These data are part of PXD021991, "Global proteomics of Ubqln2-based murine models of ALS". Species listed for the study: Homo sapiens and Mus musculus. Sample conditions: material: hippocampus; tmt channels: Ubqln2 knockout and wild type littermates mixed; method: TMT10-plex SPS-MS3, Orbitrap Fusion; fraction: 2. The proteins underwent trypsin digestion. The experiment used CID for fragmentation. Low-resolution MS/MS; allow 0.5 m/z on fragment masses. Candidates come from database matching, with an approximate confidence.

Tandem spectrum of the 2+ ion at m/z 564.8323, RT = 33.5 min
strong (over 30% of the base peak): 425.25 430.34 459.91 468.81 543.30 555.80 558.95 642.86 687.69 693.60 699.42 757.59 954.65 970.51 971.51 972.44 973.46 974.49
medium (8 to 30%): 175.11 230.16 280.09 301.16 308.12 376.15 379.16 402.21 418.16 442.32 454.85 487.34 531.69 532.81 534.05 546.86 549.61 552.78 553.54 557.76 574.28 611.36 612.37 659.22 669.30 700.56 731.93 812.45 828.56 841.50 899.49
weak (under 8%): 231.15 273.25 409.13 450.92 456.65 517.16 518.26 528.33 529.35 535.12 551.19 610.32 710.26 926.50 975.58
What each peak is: 687.69 [b5], 555.80 [precursor-H2O++], 699.42 [y7], 430.34 [b2], 954.65 [b8], 574.28 [b4], 841.50 [b7], 828.56 [y8], 442.32 [y4], 175.11 [y1], 301.16 [b1], 487.34 [b3], 402.21 [a2], 700.56 [y7 13C], 273.25 [a1], 926.50 [a8]
Candidates, best first:
1) [TMT6plex]-AEGSLPGIR (confidence 99%)
Modifications: a TMT 6/10/11-plex tag on the N-terminus
Monoisotopic mass: 1127.6502 Da
Mass error: -0.1 ppm
Backbone bonds with an ion: 7 of 8
Protein's organism: Mus musculus
Order taken from the database: P6-G7